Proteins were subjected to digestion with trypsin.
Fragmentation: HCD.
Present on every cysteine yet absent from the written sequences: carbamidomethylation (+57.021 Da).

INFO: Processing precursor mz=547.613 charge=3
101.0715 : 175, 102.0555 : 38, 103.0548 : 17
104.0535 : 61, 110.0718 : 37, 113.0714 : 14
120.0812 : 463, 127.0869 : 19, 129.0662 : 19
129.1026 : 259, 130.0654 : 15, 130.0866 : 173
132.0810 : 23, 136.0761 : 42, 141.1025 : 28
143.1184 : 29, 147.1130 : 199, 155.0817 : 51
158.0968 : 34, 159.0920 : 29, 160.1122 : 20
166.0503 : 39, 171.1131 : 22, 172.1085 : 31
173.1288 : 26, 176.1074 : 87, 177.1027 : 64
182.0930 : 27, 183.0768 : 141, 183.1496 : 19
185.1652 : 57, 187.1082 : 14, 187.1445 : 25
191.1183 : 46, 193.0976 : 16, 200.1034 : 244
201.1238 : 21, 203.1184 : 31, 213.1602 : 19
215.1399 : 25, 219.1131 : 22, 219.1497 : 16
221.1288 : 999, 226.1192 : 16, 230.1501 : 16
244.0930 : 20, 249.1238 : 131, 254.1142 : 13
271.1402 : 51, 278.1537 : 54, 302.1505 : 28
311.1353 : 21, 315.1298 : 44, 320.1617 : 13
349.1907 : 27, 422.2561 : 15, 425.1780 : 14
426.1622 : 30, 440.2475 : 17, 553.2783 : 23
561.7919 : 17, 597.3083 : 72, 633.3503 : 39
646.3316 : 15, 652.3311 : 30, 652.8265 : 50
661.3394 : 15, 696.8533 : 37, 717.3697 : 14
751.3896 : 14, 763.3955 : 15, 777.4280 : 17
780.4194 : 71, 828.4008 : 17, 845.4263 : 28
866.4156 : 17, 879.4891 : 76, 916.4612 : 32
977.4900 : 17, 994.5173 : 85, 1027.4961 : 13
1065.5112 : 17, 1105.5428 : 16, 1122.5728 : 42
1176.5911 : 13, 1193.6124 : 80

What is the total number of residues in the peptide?
14 amino acid residues.

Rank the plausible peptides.
TFAQAQDVFRQAMK (secure, 99%)

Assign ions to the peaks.
147.1130 [y(1)]; 278.1537 [y(2)]; 349.1907 [y(3)]; 633.3503 [y(5)]; 780.4194 [y(6)]; 879.4891 [y(7)]; 440.2475 [y(7) 2+]; 994.5173 [y(8)]; 1122.5728 [y(9)]; 561.7919 [y(9) 2+]; 1193.6124 [y(10)]; 597.3083 [y(10) 2+]; 661.3394 [y(11) 2+]; 696.8533 [y(12) 2+]; 249.1238 [b(2)]; 320.1617 [b(3)]; 129.1026 [y(1)-H2O]; 130.0866 [y(1)-NH3]; 763.3955 [y(6)-NH3]; 977.4900 [y(8)-NH3]; 1105.5428 [y(9)-NH3]; 553.2783 [y(9)-NH3 2+]; 1176.5911 [y(10)-NH3]; 652.3311 [y(11)-H2O 2+]; 652.8265 [y(11)-NH3 2+]; 302.1505 [b(3)-H2O]; 221.1288 [a(2)]; 172.1085 [internal AQ-CO]; 191.1183 [internal FA-CO]; 200.1034 [internal AQ]; 219.1131 [internal FA]; 244.0930 [internal QD]; 271.1402 [internal AQA]; 315.1298 [internal AQD]; 101.0715 [Imm-Q]; 104.0535 [Imm-M]; 120.0812 [Imm-F]